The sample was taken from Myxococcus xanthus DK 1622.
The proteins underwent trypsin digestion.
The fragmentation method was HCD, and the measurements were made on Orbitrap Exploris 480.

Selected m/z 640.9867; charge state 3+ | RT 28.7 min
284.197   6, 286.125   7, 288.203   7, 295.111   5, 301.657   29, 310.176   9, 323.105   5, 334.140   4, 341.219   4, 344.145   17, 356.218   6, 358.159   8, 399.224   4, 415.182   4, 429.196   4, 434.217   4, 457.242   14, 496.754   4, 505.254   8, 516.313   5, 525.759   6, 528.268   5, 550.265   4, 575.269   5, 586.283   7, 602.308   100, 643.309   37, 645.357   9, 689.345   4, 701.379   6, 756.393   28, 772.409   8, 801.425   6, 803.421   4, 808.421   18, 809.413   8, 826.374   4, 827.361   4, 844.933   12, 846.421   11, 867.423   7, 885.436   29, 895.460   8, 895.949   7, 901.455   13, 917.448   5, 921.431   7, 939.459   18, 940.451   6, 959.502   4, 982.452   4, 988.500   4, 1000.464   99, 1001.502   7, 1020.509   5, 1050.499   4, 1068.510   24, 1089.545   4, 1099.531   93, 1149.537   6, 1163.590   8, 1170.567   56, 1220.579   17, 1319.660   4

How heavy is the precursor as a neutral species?
M = (m/z − 1.00728) × 3 = 1919.938 Da.

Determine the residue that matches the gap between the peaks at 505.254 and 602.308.
That is a gap of 97.054, so it matches proline (P) (residue mass 97.053).

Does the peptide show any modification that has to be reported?
The answer is no.

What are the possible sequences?
MTAFLGHYVEAVPAQMR
How sure: very strong

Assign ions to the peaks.
434.217: y3, 505.254: y4, 602.308: y5, 301.657: y5 2+, 701.379: y6, 772.409: y7, 901.455: y8, 1163.590: y10, 809.413: y14 2+, 844.933: y15 2+, 895.460: y16 2+, 921.431: b8, 1020.509: b9, 1149.537: b10, 575.269: b10 2+, 1220.579: b11, 1319.660: b12, 286.125: b3-H2O, 399.224: internal-VEAV